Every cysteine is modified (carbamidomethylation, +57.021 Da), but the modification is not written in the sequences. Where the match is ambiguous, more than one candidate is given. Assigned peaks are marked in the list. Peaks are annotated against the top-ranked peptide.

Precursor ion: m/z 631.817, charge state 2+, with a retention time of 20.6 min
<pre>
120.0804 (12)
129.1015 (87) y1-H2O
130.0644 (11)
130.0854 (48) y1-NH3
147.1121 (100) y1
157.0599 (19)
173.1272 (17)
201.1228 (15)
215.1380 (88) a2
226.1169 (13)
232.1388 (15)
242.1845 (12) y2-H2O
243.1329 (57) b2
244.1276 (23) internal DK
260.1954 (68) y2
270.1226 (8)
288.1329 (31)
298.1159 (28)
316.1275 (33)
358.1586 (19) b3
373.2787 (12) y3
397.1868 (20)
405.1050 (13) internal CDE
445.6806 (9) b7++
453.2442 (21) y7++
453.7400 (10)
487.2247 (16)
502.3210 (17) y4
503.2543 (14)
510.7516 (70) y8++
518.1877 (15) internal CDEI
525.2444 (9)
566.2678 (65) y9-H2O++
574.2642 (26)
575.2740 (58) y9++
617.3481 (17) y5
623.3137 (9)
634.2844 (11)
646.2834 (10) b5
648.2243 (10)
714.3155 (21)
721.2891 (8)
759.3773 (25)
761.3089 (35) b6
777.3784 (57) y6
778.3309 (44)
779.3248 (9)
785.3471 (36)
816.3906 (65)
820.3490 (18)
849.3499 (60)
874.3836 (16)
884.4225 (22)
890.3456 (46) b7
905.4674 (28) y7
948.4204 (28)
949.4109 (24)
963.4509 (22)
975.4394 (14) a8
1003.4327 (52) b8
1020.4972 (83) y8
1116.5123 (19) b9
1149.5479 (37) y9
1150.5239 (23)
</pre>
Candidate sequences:
- IEDKCDEILK: 0.99
Modifications: only the fixed ones; Formula: C53H91N13O20S; Calculated mass: 1261.6224 Da; Bond coverage: 9 of 9; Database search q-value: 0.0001; Protein's organism: Caenorhabditis elegans

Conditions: Sampled organism(s): Caenorhabditis elegans. Sample conditions: material: embryos; treatment: heat stress (26 °C); extract: GFP-Trap immunoprecipitation. Proteins were digested with trypsin. Note that the data were acquired on Orbitrap Exploris 480 with HCD fragmentation.